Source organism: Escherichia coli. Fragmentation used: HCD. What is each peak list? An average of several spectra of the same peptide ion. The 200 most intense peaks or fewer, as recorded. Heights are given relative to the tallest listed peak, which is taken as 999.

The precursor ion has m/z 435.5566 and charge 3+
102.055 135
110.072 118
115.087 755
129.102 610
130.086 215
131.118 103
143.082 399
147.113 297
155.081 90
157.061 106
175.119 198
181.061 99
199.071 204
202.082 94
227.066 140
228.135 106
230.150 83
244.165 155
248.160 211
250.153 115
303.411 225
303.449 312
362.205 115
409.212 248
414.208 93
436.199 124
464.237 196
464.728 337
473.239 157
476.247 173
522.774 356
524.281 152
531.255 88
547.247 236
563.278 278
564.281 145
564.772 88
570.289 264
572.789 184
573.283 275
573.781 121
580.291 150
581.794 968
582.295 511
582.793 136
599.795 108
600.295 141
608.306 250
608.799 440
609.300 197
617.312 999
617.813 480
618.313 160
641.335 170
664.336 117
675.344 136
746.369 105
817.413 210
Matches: {"AADRLNTSNNTK": 0.99}
Modifications: none
Share of listed intensity explained: 63%
Backbone bonds with an ion: 10 of 11
From protein: Endolytic peptidoglycan transglycosylase RlpA (rlpA, P10100)
Peak assignments: 115.087 = a2; 129.102 = y1-H2O; 130.086 = y1-NH3; 143.082 = b2; 147.113 = y1; 202.082 = SN internal; 228.135 = LN internal; 230.150 = y2-H2O; 248.160 = y2; 362.205 = y3; 414.208 = b4; 476.247 = y4; 524.281 = y9^2; 563.278 = y5; 564.281 = y5+i; 572.789 = y10-H2O^2; 573.283 = y10-NH3^2; 573.781 = y10-NH3^2+i; 581.794 = y10^2; 582.295 = y10^2+i; 582.793 = y10^2+2i; 608.306 = y11-H2O^2; 608.799 = y11-NH3^2; 609.300 = y11-NH3^2+i; 617.312 = y11^2; 617.813 = y11^2+i; 618.313 = y11^2+2i; 641.335 = b6